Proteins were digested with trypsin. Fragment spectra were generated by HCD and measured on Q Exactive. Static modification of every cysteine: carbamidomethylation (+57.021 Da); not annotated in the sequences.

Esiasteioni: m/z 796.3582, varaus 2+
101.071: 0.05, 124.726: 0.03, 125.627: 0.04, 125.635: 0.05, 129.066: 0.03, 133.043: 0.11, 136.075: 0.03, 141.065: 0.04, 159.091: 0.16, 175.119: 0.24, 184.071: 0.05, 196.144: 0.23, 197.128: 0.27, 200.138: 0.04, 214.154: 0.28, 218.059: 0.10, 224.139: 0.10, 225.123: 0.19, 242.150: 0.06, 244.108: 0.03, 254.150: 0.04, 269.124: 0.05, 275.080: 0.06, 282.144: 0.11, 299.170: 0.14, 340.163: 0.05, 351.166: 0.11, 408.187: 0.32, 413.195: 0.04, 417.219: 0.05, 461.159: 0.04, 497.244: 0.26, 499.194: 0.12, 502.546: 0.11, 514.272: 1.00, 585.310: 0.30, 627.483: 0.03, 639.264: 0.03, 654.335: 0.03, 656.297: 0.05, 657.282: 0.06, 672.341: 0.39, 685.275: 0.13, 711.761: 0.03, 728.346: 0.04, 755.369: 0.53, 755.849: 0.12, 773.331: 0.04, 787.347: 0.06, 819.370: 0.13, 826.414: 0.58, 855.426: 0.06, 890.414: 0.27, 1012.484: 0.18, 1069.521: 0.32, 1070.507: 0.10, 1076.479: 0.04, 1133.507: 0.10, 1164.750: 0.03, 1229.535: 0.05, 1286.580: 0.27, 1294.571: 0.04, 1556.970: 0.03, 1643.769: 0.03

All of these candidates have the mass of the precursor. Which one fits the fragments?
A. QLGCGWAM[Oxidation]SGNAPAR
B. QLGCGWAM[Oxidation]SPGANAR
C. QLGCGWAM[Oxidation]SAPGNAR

Candidate C.

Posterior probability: 99%
Matched peaks:
y5 514.272
y9-CH4SO 826.414
y7 672.341
y11-CH4SO 1069.521
y6 585.310
a2 214.154
y9 890.414
y5-NH3 497.244
y1 175.119
b2-NH3 225.123
imm(W) 159.091
b3 299.170
y8 819.370
b6-NH3 685.275
b5-NH3 499.194
b3-NH3 282.144
imm(C(cam)) 133.043
y11 1133.507
b2-H2O 224.139
internal-GC 218.059
internal-GCG 275.080
p-H2O(2+) 787.347
b2 242.150
y4 417.219
a1 101.071
internal-PGN 269.124
internal-APGN 340.163
internal-GCGW 461.159
b7 773.331
y10 1076.479
internal-GW 244.108
y7-H2O 654.335